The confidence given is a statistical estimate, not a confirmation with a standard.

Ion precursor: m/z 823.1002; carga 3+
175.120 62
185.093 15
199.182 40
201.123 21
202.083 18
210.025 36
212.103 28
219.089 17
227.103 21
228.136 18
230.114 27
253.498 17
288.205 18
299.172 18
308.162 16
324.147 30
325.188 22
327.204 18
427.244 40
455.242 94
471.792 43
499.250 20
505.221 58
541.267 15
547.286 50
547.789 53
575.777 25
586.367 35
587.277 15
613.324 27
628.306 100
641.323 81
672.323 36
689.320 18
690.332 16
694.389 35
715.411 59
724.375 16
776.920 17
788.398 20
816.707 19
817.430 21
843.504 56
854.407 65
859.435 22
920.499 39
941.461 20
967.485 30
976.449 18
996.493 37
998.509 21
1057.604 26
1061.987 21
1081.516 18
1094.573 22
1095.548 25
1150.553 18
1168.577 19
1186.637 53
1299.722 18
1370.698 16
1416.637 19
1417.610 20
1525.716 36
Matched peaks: y1 +R 175.120, y2 +L 288.205, y5 +GQL 586.367, y6 +E 715.411, y7 +K 843.504, y8^2 +V 471.792, y9 +D 1057.604, y10 +E 1186.637, y11 +I 1299.722, y16^2 920.499, b5 628.306, b7 +PE 854.407, b8 +I 967.485, b9 +N 1081.516, b9^2 541.267, b10 +S 1168.577, b11^2 +I 641.323, b13 +ED 1525.716, b16^2 +VKE 941.461, b10-18 1150.553, b10-18^2 575.777, parent-17^3 817.430, int(SI) 201.123, int(NS) 202.083, int(PE) 227.103, int(IN) 228.136, int(GQL) 299.172
Likeliest peptide: NRIEDPEINSIEDVKEGQLLR
Match confidence: 99%
Chemical formula: C104H175N31O38; Theoretical neutral mass: 2466.2714 Da; Bonds covered: 13 of 20; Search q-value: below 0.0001; Neutral mass: 2466.279 Da

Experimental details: Species of origin: Mus musculus. Proteins were subjected to digestion with trypsin. Note that the data were acquired on Q Exactive Plus with HCD fragmentation.